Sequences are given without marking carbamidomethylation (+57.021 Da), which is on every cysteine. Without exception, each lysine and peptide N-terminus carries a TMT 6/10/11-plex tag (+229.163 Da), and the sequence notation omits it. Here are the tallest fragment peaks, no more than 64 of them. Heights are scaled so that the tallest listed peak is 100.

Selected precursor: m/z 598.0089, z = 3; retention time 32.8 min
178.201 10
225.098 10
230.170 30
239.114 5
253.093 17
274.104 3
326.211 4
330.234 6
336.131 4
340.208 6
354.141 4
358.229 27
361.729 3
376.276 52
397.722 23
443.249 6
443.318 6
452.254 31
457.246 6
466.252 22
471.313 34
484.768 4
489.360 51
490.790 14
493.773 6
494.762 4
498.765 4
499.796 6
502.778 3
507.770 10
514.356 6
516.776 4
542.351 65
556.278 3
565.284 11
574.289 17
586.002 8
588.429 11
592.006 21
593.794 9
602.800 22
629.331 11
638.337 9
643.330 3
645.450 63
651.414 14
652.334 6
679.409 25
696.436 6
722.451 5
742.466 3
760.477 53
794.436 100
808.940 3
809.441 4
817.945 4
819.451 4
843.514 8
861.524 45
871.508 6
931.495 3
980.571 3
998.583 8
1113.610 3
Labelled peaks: 230.170 is tag ion; 330.234 is a(1); 358.229 is b(1); 376.276 is y(1); 443.318 is a(2); 471.313 is b(2); 592.006 is parent-H2O(3+); 760.477 is y(4); 843.514 is y(5)-H2O; 861.524 is y(5); 931.495 is b(6)
Proposed sequence: QIPFDTTNNRK
Estimated confidence: very likely
Alternatives: -
Mods: only the fixed ones
Chemical formula: C73[13C]8H132N20[15N]2O23
Theoretical neutral mass: 1791.0045 Da
Error: +0.2 ppm
Intensity explained: 29%
Cleavages seen: 5 of 10
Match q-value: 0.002
Source protein: Integrin alpha-8 (Itga8, A2ARA8)
Organism: Mus musculus
Observed mass: 1791.005 Da
Order not fixed by the main ion series: P3-T6, N8-R10

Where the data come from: The sample was sourced from Mus musculus. The sample: run type: fraction series; material: liver; genotype: Hlcs floxed; time: 24 h fasted; tmt mix: eGFP-injected control and iCre-injected Hlcs liver knockout; fraction: 13. The proteins underwent trypsin digestion. Fragment spectra were generated by HCD and measured on Orbitrap Fusion Lumos.